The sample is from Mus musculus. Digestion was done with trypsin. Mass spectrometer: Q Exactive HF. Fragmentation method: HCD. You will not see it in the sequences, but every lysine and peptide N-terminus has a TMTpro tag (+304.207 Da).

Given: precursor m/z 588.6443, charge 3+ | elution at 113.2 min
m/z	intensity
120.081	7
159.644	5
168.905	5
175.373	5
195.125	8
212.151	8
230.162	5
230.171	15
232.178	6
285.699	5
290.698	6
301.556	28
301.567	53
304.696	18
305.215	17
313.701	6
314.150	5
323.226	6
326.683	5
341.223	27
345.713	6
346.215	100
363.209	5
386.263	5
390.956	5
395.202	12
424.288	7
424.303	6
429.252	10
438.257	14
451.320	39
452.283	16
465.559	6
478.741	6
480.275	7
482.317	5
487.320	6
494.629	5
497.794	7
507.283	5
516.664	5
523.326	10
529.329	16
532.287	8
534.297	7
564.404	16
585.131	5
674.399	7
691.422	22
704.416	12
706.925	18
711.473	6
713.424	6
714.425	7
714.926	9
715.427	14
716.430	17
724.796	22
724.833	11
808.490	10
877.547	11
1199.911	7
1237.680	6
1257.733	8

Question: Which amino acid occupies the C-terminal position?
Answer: Residue: lysine (K).

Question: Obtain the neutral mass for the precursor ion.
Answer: That works out to 1762.911 Da: (m/z − 1.00728) × 3.

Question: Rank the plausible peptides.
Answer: FRT[Phospho]PS[Phospho]FLK
Est. probability: 99%
Not ruled out: -

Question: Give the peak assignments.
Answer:
ion	m/z
imm F	120.081
b2²⁺	304.696
intact tag	305.215
b3-H3PO4²⁺	346.215
b3²⁺	395.202
a1	424.288
y1	451.320
b1	452.283
y2	564.404
b3-H3PO4	691.422
y3	711.473
y5-H3PO4	877.547

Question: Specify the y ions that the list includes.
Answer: y1, y2 and y3.

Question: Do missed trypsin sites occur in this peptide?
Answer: 1 left uncut: after R2.

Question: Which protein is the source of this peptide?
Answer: Alpha-adducin (Add1, Q9QYC0), residues 720 to 727 (other genes whose proteins hold it: 2).

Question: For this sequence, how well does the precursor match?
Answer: Against the calculated m/z of 588.6429, the error is +2.3 ppm.